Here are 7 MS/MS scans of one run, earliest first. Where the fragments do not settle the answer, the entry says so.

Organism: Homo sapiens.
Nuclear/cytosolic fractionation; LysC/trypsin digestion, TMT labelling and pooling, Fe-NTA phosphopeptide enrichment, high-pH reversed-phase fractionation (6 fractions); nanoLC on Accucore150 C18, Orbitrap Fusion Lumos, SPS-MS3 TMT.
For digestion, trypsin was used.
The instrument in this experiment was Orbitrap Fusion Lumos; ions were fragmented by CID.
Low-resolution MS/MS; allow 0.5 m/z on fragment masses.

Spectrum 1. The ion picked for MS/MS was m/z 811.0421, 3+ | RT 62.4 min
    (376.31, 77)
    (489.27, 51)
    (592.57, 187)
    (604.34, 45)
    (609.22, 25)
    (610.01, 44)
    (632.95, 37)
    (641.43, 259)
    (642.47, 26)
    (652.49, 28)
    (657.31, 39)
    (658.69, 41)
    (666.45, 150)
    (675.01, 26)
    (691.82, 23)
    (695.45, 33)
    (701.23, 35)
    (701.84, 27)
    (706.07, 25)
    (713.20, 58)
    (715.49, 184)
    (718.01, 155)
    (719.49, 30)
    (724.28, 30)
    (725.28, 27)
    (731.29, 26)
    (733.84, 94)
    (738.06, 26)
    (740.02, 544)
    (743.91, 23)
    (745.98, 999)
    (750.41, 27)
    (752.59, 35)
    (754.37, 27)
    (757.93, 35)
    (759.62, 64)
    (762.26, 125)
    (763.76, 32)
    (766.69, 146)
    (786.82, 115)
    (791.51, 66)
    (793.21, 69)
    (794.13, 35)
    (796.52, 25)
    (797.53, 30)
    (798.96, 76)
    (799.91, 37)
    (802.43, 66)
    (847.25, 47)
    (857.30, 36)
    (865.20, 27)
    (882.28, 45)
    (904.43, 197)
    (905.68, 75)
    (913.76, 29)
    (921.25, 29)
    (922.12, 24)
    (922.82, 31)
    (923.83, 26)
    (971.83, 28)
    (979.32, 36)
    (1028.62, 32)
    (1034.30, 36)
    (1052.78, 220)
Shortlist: {"[TMT6plex]-HIEDTGS[Phospho]TPS[Phospho]IGENDLK[TMT6plex]": "35%", "[TMT6plex]-HIEDTGST[Phospho]PS[Phospho]IGENDLK[TMT6plex]": "25%", "[TMT6plex]-HIEDT[Phospho]GSTPS[Phospho]IGENDLK[TMT6plex]": "15%", "[TMT6plex]-HIEDTGS[Phospho]T[Phospho]PSIGENDLK[TMT6plex]": "15%"}
These differ only in where the modification sits.
Interpreted peaks (top candidate):
    (376.31, 77) <y1>
    (489.27, 51) <y2>
    (592.57, 187) <y8²⁺ or y9-H3PO4²⁺>
    (604.34, 45) <y3>
    (609.22, 25) <b3>
    (610.01, 44) <unknown>
    (632.95, 37) <unknown>
    (641.43, 259) <y9²⁺>
    (642.47, 26) <unknown>
    (652.49, 28) <unknown>
    (657.31, 39) <unknown>
    (658.69, 41) <b10-H3PO4²⁺>
    (666.45, 150) <unknown>
    (675.01, 26) <unknown>
    (691.82, 23) <unknown>
    (695.45, 33) <unknown>
    (701.23, 35) <unknown>
    (701.84, 27) <unknown>
    (706.07, 25) <unknown>
    (713.20, 58) <unknown>
    (715.49, 184) <b11-H3PO4²⁺>
    (718.01, 155) <unknown>
    (719.49, 30) <unknown>
    (724.28, 30) <b4>
    (725.28, 27) <unknown>
    (731.29, 26) <unknown>
    (733.84, 94) <unknown>
    (738.06, 26) <unknown>
    (740.02, 544) <unknown>
    (743.91, 23) <b12-H3PO4²⁺>
    (745.98, 999) <unknown>
    (750.41, 27) <unknown>
    (752.59, 35) <unknown>
    (754.37, 27) <unknown>
    (757.93, 35) <unknown>
    (759.62, 64) <unknown>
    (762.26, 125) <unknown>
    (763.76, 32) <unknown>
    (766.69, 146) <y11-H2O²⁺ or y11-NH3²⁺>
    (786.82, 115) <unknown>
    (791.51, 66) <unknown>
    (793.21, 69) <unknown>
    (794.13, 35) <unknown>
    (796.52, 25) <unknown>
    (797.53, 30) <unknown>
    (798.96, 76) <unknown>
    (799.91, 37) <unknown>
    (802.43, 66) <unknown>
    (847.25, 47) <unknown>
    (857.30, 36) <unknown>
    (865.20, 27) <unknown>
    (882.28, 45) <b6>
    (904.43, 197) <y6>
    (905.68, 75) <unknown>
    (913.76, 29) <unknown>
    (921.25, 29) <unknown>
    (922.12, 24) <unknown>
    (922.82, 31) <b15-H3PO4²⁺>
    (923.83, 26) <unknown>
    (971.83, 28) <unknown>
    (979.32, 36) <b16-H3PO4²⁺>
    (1028.62, 32) <unknown>
    (1034.30, 36) <unknown>
    (1052.78, 220) <unknown>

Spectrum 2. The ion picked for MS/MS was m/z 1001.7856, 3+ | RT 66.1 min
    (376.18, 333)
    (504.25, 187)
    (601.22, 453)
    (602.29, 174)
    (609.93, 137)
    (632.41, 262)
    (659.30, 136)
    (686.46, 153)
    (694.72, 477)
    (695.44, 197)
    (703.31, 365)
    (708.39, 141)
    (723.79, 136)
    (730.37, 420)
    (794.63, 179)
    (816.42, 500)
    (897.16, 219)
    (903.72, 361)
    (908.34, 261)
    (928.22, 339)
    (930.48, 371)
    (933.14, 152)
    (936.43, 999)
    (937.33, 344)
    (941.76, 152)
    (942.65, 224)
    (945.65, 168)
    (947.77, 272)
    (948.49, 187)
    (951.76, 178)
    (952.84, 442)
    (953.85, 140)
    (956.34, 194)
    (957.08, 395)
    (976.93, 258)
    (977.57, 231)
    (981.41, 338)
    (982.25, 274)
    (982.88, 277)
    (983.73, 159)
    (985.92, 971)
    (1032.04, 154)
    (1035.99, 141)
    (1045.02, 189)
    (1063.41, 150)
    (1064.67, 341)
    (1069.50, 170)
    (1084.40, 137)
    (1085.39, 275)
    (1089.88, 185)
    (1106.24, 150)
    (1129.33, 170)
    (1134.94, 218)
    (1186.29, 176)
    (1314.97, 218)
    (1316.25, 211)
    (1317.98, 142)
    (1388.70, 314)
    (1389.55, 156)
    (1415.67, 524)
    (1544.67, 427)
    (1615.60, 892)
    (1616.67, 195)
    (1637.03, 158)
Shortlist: {"[TMT6plex]-DDGEDS[Phospho]EMQVEAPSDSSVIAQQK[TMT6plex]": "99%"}
PTMs: a TMT 6/10/11-plex tag on the N-terminus, phosphorylation on S6 and a TMT 6/10/11-plex tag on K23
Molecular formula: C114[13C]8H198N29[15N]2O52PS
Calculated monoisotopic mass: 3002.3470 Da
Matched intensity: 42%
Interpreted peaks:
    (376.18, 333) <y1>
    (504.25, 187) <y2>
    (601.22, 453) <unknown>
    (602.29, 174) <unknown>
    (609.93, 137) <unknown>
    (632.41, 262) <y3>
    (659.30, 136) <unknown>
    (686.46, 153) <unknown>
    (694.72, 477) <y11²⁺>
    (695.44, 197) <unknown>
    (703.31, 365) <y4>
    (708.39, 141) <b10²⁺>
    (723.79, 136) <b11-H3PO4²⁺>
    (730.37, 420) <y12²⁺>
    (794.63, 179) <unknown>
    (816.42, 500) <y5>
    (897.16, 219) <unknown>
    (903.72, 361) <unknown>
    (908.34, 261) <y15²⁺>
    (928.22, 339) <b6>
    (930.48, 371) <unknown>
    (933.14, 152) <unknown>
    (936.43, 999) <unknown>
    (937.33, 344) <unknown>
    (941.76, 152) <unknown>
    (942.65, 224) <unknown>
    (945.65, 168) <unknown>
    (947.77, 272) <unknown>
    (948.49, 187) <unknown>
    (951.76, 178) <unknown>
    (952.84, 442) <b16-H3PO4²⁺>
    (953.85, 140) <unknown>
    (956.34, 194) <unknown>
    (957.08, 395) <unknown>
    (976.93, 258) <unknown>
    (977.57, 231) <unknown>
    (981.41, 338) <unknown>
    (982.25, 274) <unknown>
    (982.88, 277) <unknown>
    (983.73, 159) <unknown>
    (985.92, 971) <unknown>
    (1032.04, 154) <unknown>
    (1035.99, 141) <b17-H2O²⁺>
    (1045.02, 189) <b17²⁺>
    (1063.41, 150) <unknown>
    (1064.67, 341) <unknown>
    (1069.50, 170) <unknown>
    (1084.40, 137) <unknown>
    (1085.39, 275) <b18-H2O²⁺>
    (1089.88, 185) <unknown>
    (1106.24, 150) <unknown>
    (1129.33, 170) <unknown>
    (1134.94, 218) <unknown>
    (1186.29, 176) <b20²⁺>
    (1314.97, 218) <b22²⁺>
    (1316.25, 211) <b9>
    (1317.98, 142) <unknown>
    (1388.70, 314) <y11>
    (1389.55, 156) <y11 isotope>
    (1415.67, 524) <b10>
    (1544.67, 427) <b11>
    (1615.60, 892) <b12>
    (1616.67, 195) <b12 isotope>
    (1637.03, 158) <unknown>

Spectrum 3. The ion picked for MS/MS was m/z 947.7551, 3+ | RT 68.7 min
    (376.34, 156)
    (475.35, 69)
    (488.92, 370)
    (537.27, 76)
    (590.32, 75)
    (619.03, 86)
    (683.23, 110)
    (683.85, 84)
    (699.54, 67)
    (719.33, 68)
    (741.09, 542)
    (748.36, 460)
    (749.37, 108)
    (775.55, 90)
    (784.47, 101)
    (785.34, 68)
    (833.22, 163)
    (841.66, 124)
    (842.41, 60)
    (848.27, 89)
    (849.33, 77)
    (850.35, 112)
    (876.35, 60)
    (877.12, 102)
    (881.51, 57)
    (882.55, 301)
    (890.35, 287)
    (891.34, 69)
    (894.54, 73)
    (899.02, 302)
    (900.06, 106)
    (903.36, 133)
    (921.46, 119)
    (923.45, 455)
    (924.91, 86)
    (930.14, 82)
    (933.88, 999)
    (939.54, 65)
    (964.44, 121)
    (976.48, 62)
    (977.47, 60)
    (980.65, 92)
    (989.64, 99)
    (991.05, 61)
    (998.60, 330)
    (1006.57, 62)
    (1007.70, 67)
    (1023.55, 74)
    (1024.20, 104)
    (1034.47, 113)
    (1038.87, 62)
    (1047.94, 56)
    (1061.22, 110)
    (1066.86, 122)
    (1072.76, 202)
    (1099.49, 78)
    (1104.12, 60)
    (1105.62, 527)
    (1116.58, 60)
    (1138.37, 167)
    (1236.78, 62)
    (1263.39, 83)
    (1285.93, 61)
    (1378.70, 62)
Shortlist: {"[TMT6plex]-QRPSYDIFEDS[Phospho]DDSEPGGPPAPR": "95%"}
PTMs: a TMT 6/10/11-plex tag on the N-terminus and phosphorylation on S11
Molecular formula: C116[13C]4H179N31[15N]O46P
Calculated monoisotopic mass: 2840.2493 Da
Matched intensity: 48%
Interpreted peaks:
    (376.34, 156) <unknown>
    (475.35, 69) <unknown>
    (488.92, 370) <b6²⁺>
    (537.27, 76) <y5>
    (590.32, 75) <unknown>
    (619.03, 86) <b8²⁺>
    (683.23, 110) <b9²⁺>
    (683.85, 84) <unknown>
    (699.54, 67) <unknown>
    (719.33, 68) <unknown>
    (741.09, 542) <b10²⁺>
    (748.36, 460) <y8>
    (749.37, 108) <y8 isotope>
    (775.55, 90) <b11-H3PO4²⁺>
    (784.47, 101) <unknown>
    (785.34, 68) <unknown>
    (833.22, 163) <b12-H3PO4²⁺>
    (841.66, 124) <unknown>
    (842.41, 60) <unknown>
    (848.27, 89) <unknown>
    (849.33, 77) <unknown>
    (850.35, 112) <unknown>
    (876.35, 60) <unknown>
    (877.12, 102) <y16²⁺>
    (881.51, 57) <unknown>
    (882.55, 301) <unknown>
    (890.35, 287) <b13-H3PO4²⁺>
    (891.34, 69) <unknown>
    (894.54, 73) <unknown>
    (899.02, 302) <unknown>
    (900.06, 106) <unknown>
    (903.36, 133) <unknown>
    (921.46, 119) <unknown>
    (923.45, 455) <unknown>
    (924.91, 86) <unknown>
    (930.14, 82) <unknown>
    (933.88, 999) <y17²⁺ or b14-H3PO4²⁺>
    (939.54, 65) <b13²⁺>
    (964.44, 121) <y10>
    (976.48, 62) <b6>
    (977.47, 60) <unknown>
    (980.65, 92) <unknown>
    (989.64, 99) <unknown>
    (991.05, 61) <y18²⁺>
    (998.60, 330) <b15-H3PO4²⁺>
    (1006.57, 62) <unknown>
    (1007.70, 67) <unknown>
    (1023.55, 74) <y19-H3PO4²⁺>
    (1024.20, 104) <unknown>
    (1034.47, 113) <unknown>
    (1038.87, 62) <unknown>
    (1047.94, 56) <unknown>
    (1061.22, 110) <unknown>
    (1066.86, 122) <y20-H3PO4²⁺>
    (1072.76, 202) <y19²⁺>
    (1099.49, 78) <unknown>
    (1104.12, 60) <b18-H3PO4²⁺>
    (1105.62, 527) <unknown>
    (1116.58, 60) <unknown>
    (1138.37, 167) <unknown>
    (1236.78, 62) <unknown>
    (1263.39, 83) <unknown>
    (1285.93, 61) <unknown>
    (1378.70, 62) <y14-H3PO4>

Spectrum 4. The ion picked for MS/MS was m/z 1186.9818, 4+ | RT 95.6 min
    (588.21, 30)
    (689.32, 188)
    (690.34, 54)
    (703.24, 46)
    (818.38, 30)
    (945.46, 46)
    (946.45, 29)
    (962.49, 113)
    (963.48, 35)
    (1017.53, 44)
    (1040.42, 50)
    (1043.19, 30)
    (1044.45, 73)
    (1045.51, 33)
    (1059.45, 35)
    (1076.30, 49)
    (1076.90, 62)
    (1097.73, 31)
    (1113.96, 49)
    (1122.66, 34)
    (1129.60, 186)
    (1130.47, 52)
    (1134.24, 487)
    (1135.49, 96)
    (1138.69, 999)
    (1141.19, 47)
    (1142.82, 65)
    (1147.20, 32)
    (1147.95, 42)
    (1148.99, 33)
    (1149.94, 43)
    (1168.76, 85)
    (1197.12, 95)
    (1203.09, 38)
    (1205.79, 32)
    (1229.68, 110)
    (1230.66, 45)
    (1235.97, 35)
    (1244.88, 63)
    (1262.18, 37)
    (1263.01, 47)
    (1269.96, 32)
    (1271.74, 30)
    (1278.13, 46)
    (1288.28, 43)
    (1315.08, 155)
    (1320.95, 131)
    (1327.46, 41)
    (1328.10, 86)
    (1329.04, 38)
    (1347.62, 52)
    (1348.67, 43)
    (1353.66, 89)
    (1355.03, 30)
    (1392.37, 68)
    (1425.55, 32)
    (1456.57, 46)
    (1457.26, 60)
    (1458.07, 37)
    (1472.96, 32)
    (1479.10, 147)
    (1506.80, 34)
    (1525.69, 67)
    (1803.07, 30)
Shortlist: {"[TMT6plex]-QDDDLEVPAYEDIFRDEEEDEEHS[Phospho]GNDS[Phospho]DGSEPSEK[TMT6plex]": "60%", "[TMT6plex]-QDDDLEVPAYEDIFRDEEEDEEHS[Phospho]GNDSDGS[Phospho]EPSEK[TMT6plex]": "15%", "[TMT6plex]-QDDDLEVPAYEDIFRDEEEDEEHSGNDS[Phospho]DGS[Phospho]EPSEK[TMT6plex]": "10%"}
These differ only in where the modification sits.
Interpreted peaks (top candidate):
    (588.21, 30) <b3>
    (689.32, 188) <y4>
    (690.34, 54) <y4 isotope>
    (703.24, 46) <b4>
    (818.38, 30) <y5>
    (945.46, 46) <unknown>
    (946.45, 29) <unknown>
    (962.49, 113) <y7>
    (963.48, 35) <y7 isotope>
    (1017.53, 44) <unknown>
    (1040.42, 50) <unknown>
    (1043.19, 30) <unknown>
    (1044.45, 73) <b7>
    (1045.51, 33) <b7 isotope>
    (1059.45, 35) <y8-H2O>
    (1076.30, 49) <unknown>
    (1076.90, 62) <unknown>
    (1097.73, 31) <unknown>
    (1113.96, 49) <unknown>
    (1122.66, 34) <unknown>
    (1129.60, 186) <b26³⁺>
    (1130.47, 52) <unknown>
    (1134.24, 487) <unknown>
    (1135.49, 96) <unknown>
    (1138.69, 999) <unknown>
    (1141.19, 47) <unknown>
    (1142.82, 65) <unknown>
    (1147.20, 32) <unknown>
    (1147.95, 42) <unknown>
    (1148.99, 33) <unknown>
    (1149.94, 43) <unknown>
    (1168.76, 85) <y18²⁺>
    (1197.12, 95) <unknown>
    (1203.09, 38) <unknown>
    (1205.79, 32) <unknown>
    (1229.68, 110) <unknown>
    (1230.66, 45) <unknown>
    (1235.97, 35) <unknown>
    (1244.88, 63) <unknown>
    (1262.18, 37) <unknown>
    (1263.01, 47) <unknown>
    (1269.96, 32) <unknown>
    (1271.74, 30) <unknown>
    (1278.13, 46) <unknown>
    (1288.28, 43) <unknown>
    (1315.08, 155) <unknown>
    (1320.95, 131) <unknown>
    (1327.46, 41) <unknown>
    (1328.10, 86) <unknown>
    (1329.04, 38) <unknown>
    (1347.62, 52) <unknown>
    (1348.67, 43) <unknown>
    (1353.66, 89) <unknown>
    (1355.03, 30) <unknown>
    (1392.37, 68) <unknown>
    (1425.55, 32) <unknown>
    (1456.57, 46) <unknown>
    (1457.26, 60) <unknown>
    (1458.07, 37) <unknown>
    (1472.96, 32) <unknown>
    (1479.10, 147) <unknown>
    (1506.80, 34) <unknown>
    (1525.69, 67) <unknown>
    (1803.07, 30) <unknown>

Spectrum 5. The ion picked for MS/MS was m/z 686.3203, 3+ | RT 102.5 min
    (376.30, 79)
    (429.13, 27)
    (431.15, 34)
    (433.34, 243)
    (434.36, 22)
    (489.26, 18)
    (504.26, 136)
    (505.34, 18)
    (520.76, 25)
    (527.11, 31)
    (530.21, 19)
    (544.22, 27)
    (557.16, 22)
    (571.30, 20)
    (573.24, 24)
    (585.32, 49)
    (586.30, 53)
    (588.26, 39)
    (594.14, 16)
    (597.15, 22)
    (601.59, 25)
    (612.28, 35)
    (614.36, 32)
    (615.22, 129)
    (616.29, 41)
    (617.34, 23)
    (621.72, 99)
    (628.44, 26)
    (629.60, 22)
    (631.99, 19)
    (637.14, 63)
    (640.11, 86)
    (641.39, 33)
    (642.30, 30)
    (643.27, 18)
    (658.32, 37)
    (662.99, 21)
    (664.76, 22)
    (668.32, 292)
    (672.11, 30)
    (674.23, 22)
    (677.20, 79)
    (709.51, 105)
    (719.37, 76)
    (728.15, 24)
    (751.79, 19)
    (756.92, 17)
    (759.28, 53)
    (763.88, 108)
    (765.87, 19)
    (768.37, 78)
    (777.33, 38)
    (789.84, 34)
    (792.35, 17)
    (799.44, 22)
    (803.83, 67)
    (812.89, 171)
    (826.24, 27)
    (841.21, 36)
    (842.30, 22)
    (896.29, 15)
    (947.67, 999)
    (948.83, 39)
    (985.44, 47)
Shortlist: {"[Acetyl]-S[Phospho]DSDLGEDEGLLSLAGK[TMT6plex]": "50%", "[Acetyl]-SDS[Phospho]DLGEDEGLLSLAGK[TMT6plex]": "35%"}
These differ only in where the modification sits.
Interpreted peaks (top candidate):
    (376.30, 79) <y1>
    (429.13, 27) <b4-H3PO4>
    (431.15, 34) <unknown>
    (433.34, 243) <y2>
    (434.36, 22) <y2 isotope>
    (489.26, 18) <unknown>
    (504.26, 136) <y3>
    (505.34, 18) <y3 isotope>
    (520.76, 25) <unknown>
    (527.11, 31) <b4>
    (530.21, 19) <unknown>
    (544.22, 27) <unknown>
    (557.16, 22) <unknown>
    (571.30, 20) <unknown>
    (573.24, 24) <unknown>
    (585.32, 49) <unknown>
    (586.30, 53) <unknown>
    (588.26, 39) <unknown>
    (594.14, 16) <unknown>
    (597.15, 22) <unknown>
    (601.59, 25) <unknown>
    (612.28, 35) <unknown>
    (614.36, 32) <unknown>
    (615.22, 129) <unknown>
    (616.29, 41) <unknown>
    (617.34, 23) <unknown>
    (621.72, 99) <unknown>
    (628.44, 26) <unknown>
    (629.60, 22) <unknown>
    (631.99, 19) <unknown>
    (637.14, 63) <unknown>
    (640.11, 86) <b5>
    (641.39, 33) <unknown>
    (642.30, 30) <unknown>
    (643.27, 18) <unknown>
    (658.32, 37) <unknown>
    (662.99, 21) <unknown>
    (664.76, 22) <unknown>
    (668.32, 292) <b12-H2O²⁺>
    (672.11, 30) <unknown>
    (674.23, 22) <unknown>
    (677.20, 79) <unknown>
    (709.51, 105) <y12²⁺>
    (719.37, 76) <unknown>
    (728.15, 24) <unknown>
    (751.79, 19) <unknown>
    (756.92, 17) <unknown>
    (759.28, 53) <unknown>
    (763.88, 108) <b15-H3PO4²⁺>
    (765.87, 19) <unknown>
    (768.37, 78) <unknown>
    (777.33, 38) <unknown>
    (789.84, 34) <unknown>
    (792.35, 17) <unknown>
    (799.44, 22) <unknown>
    (803.83, 67) <unknown>
    (812.89, 171) <b15²⁺>
    (826.24, 27) <b7>
    (841.21, 36) <unknown>
    (842.30, 22) <unknown>
    (896.29, 15) <unknown>
    (947.67, 999) <unknown>
    (948.83, 39) <unknown>
    (985.44, 47) <unknown>

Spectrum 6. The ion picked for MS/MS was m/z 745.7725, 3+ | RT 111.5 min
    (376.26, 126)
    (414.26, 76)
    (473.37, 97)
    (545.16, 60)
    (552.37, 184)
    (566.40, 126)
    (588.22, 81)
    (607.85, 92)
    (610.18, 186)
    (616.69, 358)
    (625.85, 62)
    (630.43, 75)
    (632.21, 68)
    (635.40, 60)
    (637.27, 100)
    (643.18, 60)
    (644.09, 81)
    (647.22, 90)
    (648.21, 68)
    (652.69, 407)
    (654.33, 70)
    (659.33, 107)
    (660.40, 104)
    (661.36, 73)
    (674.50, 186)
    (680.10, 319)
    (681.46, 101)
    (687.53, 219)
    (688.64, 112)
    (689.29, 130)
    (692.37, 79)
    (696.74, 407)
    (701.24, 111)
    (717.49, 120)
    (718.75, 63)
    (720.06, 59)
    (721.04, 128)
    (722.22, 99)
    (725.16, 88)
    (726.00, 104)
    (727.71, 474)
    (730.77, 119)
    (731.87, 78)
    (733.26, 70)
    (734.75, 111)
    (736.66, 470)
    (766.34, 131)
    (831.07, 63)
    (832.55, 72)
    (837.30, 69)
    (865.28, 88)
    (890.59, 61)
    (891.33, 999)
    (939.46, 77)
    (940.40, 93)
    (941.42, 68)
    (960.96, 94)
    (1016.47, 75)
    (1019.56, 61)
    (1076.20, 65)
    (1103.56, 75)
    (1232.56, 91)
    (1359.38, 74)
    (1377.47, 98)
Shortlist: {"[TMT6plex]-FS[Phospho]VTLFGAAIK[TMT6plex]SVK[TMT6plex]": "60%", "[TMT6plex]-FSVT[Phospho]LFGAAIK[TMT6plex]SVK[TMT6plex]": "5%", "[TMT6plex]-SSALRPK[TMT6plex]RPET[Phospho]PK[TMT6plex] via the M+1 peak": "5%"}
Interpreted peaks (top candidate):
    (376.26, 126) <y1>
    (414.26, 76) <unknown>
    (473.37, 97) <unknown>
    (545.16, 60) <unknown>
    (552.37, 184) <y6²⁺>
    (566.40, 126) <unknown>
    (588.22, 81) <y7²⁺>
    (607.85, 92) <unknown>
    (610.18, 186) <b10-H3PO4²⁺>
    (616.69, 358) <y8²⁺>
    (625.85, 62) <unknown>
    (630.43, 75) <unknown>
    (632.21, 68) <unknown>
    (635.40, 60) <unknown>
    (637.27, 100) <unknown>
    (643.18, 60) <b3>
    (644.09, 81) <unknown>
    (647.22, 90) <unknown>
    (648.21, 68) <unknown>
    (652.69, 407) <unknown>
    (654.33, 70) <unknown>
    (659.33, 107) <b10²⁺>
    (660.40, 104) <unknown>
    (661.36, 73) <unknown>
    (674.50, 186) <unknown>
    (680.10, 319) <unknown>
    (681.46, 101) <unknown>
    (687.53, 219) <unknown>
    (688.64, 112) <unknown>
    (689.29, 130) <unknown>
    (692.37, 79) <unknown>
    (696.74, 407) <unknown>
    (701.24, 111) <unknown>
    (717.49, 120) <unknown>
    (718.75, 63) <unknown>
    (720.06, 59) <unknown>
    (721.04, 128) <unknown>
    (722.22, 99) <unknown>
    (725.16, 88) <unknown>
    (726.00, 104) <unknown>
    (727.71, 474) <unknown>
    (730.77, 119) <unknown>
    (731.87, 78) <unknown>
    (733.26, 70) <unknown>
    (734.75, 111) <unknown>
    (736.66, 470) <unknown>
    (766.34, 131) <unknown>
    (831.07, 63) <unknown>
    (832.55, 72) <unknown>
    (837.30, 69) <unknown>
    (865.28, 88) <unknown>
    (890.59, 61) <unknown>
    (891.33, 999) <unknown>
    (939.46, 77) <unknown>
    (940.40, 93) <unknown>
    (941.42, 68) <unknown>
    (960.96, 94) <unknown>
    (1016.47, 75) <unknown>
    (1019.56, 61) <unknown>
    (1076.20, 65) <unknown>
    (1103.56, 75) <y6>
    (1232.56, 91) <unknown>
    (1359.38, 74) <unknown>
    (1377.47, 98) <unknown>

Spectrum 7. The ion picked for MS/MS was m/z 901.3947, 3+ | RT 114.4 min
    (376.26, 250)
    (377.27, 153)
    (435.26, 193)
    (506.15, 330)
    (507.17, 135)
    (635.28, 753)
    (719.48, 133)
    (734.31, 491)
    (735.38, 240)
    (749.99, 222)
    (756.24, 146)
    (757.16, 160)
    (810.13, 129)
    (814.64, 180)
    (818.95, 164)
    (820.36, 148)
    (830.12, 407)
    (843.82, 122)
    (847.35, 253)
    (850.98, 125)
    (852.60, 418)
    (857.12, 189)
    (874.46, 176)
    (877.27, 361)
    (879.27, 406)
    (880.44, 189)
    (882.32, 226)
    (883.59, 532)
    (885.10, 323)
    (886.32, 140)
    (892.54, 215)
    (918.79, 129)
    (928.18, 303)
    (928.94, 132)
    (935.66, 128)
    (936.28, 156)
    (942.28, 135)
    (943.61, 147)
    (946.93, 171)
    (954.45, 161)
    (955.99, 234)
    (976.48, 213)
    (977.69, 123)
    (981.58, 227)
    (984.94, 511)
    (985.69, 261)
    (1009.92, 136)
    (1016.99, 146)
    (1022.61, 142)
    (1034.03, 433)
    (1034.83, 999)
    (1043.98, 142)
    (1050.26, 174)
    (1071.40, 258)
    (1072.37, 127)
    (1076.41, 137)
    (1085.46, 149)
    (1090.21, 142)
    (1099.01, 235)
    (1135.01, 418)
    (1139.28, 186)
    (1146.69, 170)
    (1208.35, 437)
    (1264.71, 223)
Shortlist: {"[TMT6plex]-FLGS[Phospho]DLES[Phospho]EDDEELVEAFLR": "90%"}
PTMs: a TMT 6/10/11-plex tag on the N-terminus, phosphorylation on S4 and phosphorylation on S8
Molecular formula: C109[13C]4H175N24[15N]O47P2
Calculated monoisotopic mass: 2701.1652 Da
Matched intensity: 41%
Interpreted peaks:
    (376.26, 250) <unknown>
    (377.27, 153) <unknown>
    (435.26, 193) <y3>
    (506.15, 330) <y4>
    (507.17, 135) <y4 isotope>
    (635.28, 753) <y5>
    (719.48, 133) <unknown>
    (734.31, 491) <y6>
    (735.38, 240) <y6 isotope>
    (749.99, 222) <unknown>
    (756.24, 146) <unknown>
    (757.16, 160) <unknown>
    (810.13, 129) <unknown>
    (814.64, 180) <unknown>
    (818.95, 164) <unknown>
    (820.36, 148) <unknown>
    (830.12, 407) <unknown>
    (843.82, 122) <unknown>
    (847.35, 253) <y7>
    (850.98, 125) <unknown>
    (852.60, 418) <unknown>
    (857.12, 189) <unknown>
    (874.46, 176) <unknown>
    (877.27, 361) <unknown>
    (879.27, 406) <b13-H3PO4²⁺>
    (880.44, 189) <unknown>
    (882.32, 226) <unknown>
    (883.59, 532) <unknown>
    (885.10, 323) <unknown>
    (886.32, 140) <unknown>
    (892.54, 215) <unknown>
    (918.79, 129) <unknown>
    (928.18, 303) <b13²⁺>
    (928.94, 132) <unknown>
    (935.66, 128) <unknown>
    (936.28, 156) <unknown>
    (942.28, 135) <b6>
    (943.61, 147) <unknown>
    (946.93, 171) <unknown>
    (954.45, 161) <unknown>
    (955.99, 234) <unknown>
    (976.48, 213) <y8>
    (977.69, 123) <unknown>
    (981.58, 227) <unknown>
    (984.94, 511) <b14²⁺>
    (985.69, 261) <unknown>
    (1009.92, 136) <unknown>
    (1016.99, 146) <unknown>
    (1022.61, 142) <unknown>
    (1034.03, 433) <unknown>
    (1034.83, 999) <b15²⁺>
    (1043.98, 142) <unknown>
    (1050.26, 174) <unknown>
    (1071.40, 258) <b7>
    (1072.37, 127) <b7 isotope>
    (1076.41, 137) <unknown>
    (1085.46, 149) <b17-H3PO4²⁺>
    (1090.21, 142) <unknown>
    (1099.01, 235) <b16²⁺>
    (1135.01, 418) <unknown>
    (1139.28, 186) <unknown>
    (1146.69, 170) <unknown>
    (1208.35, 437) <b18²⁺>
    (1264.71, 223) <b19²⁺>